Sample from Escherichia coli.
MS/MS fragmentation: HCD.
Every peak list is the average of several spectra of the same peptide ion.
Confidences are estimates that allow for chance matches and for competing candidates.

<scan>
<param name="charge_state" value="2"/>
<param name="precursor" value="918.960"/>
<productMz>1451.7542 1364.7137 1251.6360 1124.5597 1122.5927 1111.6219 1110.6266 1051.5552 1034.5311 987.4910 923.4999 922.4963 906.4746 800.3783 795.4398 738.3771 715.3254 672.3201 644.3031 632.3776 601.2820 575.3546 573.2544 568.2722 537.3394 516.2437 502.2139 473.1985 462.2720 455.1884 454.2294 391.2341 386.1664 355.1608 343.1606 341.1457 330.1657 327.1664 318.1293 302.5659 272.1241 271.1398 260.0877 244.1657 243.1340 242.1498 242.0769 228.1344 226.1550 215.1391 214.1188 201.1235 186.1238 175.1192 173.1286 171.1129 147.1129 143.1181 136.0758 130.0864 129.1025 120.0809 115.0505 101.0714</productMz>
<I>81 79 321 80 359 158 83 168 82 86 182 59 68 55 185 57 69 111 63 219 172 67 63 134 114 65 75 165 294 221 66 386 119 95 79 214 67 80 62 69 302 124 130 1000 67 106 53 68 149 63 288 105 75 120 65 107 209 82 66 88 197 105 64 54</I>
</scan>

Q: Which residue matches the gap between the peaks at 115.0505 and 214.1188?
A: Difference 99.0683, in line with valine (V) (residue mass 99.0684).

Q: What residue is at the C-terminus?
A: Lysine (K)

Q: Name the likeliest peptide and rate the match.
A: [+43.0058]-AVGDSLEAQQYGIAFPK
How sure: secure

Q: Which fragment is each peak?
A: 244.1657 [y(2)], 391.2341 [y(3)], 1122.5927 [y(10)], 1251.6360 [y(11)], 272.1241 [internal VGD], 462.2720 [y(4)], 214.1188 [b(2)], 455.1884 [b(5)-H2O], 632.3776 [y(6)], 147.1129 [y(1)], 129.1025 [y(1)-H2O], 795.4398 [y(7)], 923.4999 [y(8)], 1051.5552 [y(9)], 473.1985 [b(5)], 226.1550 [y(2)-H2O], 568.2722 [b(6)-H2O], 260.0877 [internal GDS], 271.1398 [b(3)], 386.1664 [b(4)], 171.1129 [internal GI], 242.1498 [internal GIA], 120.0809 [imm. F], 201.1235 [internal SL], 130.0864 [y(1)-NH3], 1034.5311 [y(9)-NH3], 143.1181 [internal GI-CO], 1451.7542 [y(13)], 1364.7137 [y(12)], 186.1238 [a(2)], 715.3254 [b(7)], 906.4746 [y(8)-NH3], 575.3546 [y(5)], 243.1340 [internal LE], 330.1657 [internal SLE], 136.0758 [imm. Y], 173.1286 [internal SL-CO], 115.0505 [b(1)], 215.1391 [internal LE-CO], 101.0714 [imm. Q], 242.0769 [internal GDS-H2O]